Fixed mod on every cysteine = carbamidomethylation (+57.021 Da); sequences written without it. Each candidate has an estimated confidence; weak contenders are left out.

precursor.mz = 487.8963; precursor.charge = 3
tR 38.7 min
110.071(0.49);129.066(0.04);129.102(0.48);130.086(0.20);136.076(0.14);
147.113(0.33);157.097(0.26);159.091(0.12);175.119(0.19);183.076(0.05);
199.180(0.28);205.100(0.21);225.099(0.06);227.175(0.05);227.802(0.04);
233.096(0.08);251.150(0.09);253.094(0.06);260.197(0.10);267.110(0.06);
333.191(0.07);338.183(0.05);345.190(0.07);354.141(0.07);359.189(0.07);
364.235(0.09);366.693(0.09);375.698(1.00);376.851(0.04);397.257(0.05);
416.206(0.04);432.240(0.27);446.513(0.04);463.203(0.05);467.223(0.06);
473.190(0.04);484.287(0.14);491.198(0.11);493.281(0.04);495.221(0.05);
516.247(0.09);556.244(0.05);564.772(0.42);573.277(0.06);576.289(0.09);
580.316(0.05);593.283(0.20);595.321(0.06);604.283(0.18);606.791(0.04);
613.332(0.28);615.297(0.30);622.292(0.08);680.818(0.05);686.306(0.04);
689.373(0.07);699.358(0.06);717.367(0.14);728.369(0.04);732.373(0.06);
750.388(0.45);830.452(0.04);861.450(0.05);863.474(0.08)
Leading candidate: TMTPAEREENQR
Confidence: confident, 99%
Calculated monoisotopic mass: 1460.6678 Da; Intensity explained: 16%; Protein: Bromodomain PHD finger transcription factor (Bptf, A2A654); Protein's organism: Mus musculus; Residues whose order the peaks leave open: A5-E6, R7-Q11
Fragment annotation:
110.071(0.49) (unknown);129.066(0.04) (unknown);129.102(0.48) (unknown);130.086(0.20) (unknown);136.076(0.14) (unknown);
147.113(0.33) (unknown);157.097(0.26) (unknown);159.091(0.12) (unknown);175.119(0.19) (y1);183.076(0.05) (unknown);
199.180(0.28) (unknown);205.100(0.21) (a2);225.099(0.06) (unknown);227.175(0.05) (unknown);227.802(0.04) (unknown);
233.096(0.08) (b2);251.150(0.09) (unknown);253.094(0.06) (unknown);260.197(0.10) (unknown);267.110(0.06) (unknown);
333.191(0.07) (unknown);338.183(0.05) (unknown);345.190(0.07) (unknown);354.141(0.07) (unknown);359.189(0.07) (unknown);
364.235(0.09) (unknown);366.693(0.09) (unknown);375.698(1.00) (unknown);376.851(0.04) (y9 3+);397.257(0.05) (unknown);
416.206(0.04) (y6 2+);432.240(0.27) (unknown);446.513(0.04) (unknown);463.203(0.05) (unknown);467.223(0.06) (unknown);
473.190(0.04) (unknown);484.287(0.14) (unknown);491.198(0.11) (unknown);493.281(0.04) (unknown);495.221(0.05) (unknown);
516.247(0.09) (y8 2+);556.244(0.05) (unknown);564.772(0.42) (y9 2+);573.277(0.06) (unknown);576.289(0.09) (unknown);
580.316(0.05) (unknown);593.283(0.20) (unknown);595.321(0.06) (unknown);604.283(0.18) (unknown);606.791(0.04) (unknown);
613.332(0.28) (unknown);615.297(0.30) (y10 2+);622.292(0.08) (unknown);680.818(0.05) (y11 2+);686.306(0.04) (unknown);
689.373(0.07) (unknown);699.358(0.06) (unknown);717.367(0.14) (unknown);728.369(0.04) (unknown);732.373(0.06) (unknown);
750.388(0.45) (unknown);830.452(0.04) (unknown);861.450(0.05) (unknown);863.474(0.08) (unknown)
Likely co-fragmented peptide: LLHESHLK [z=2] - y1 147.113, b2 227.175, y2 260.197, b3 364.235, y3 397.257, y4 484.287, b4 493.281, y5 613.332, b6 717.367, y6 750.388, b7 830.452, y7 863.474

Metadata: organism=Mus musculus. The protease here was trypsin. Measured on Orbitrap Exploris 480 (HCD).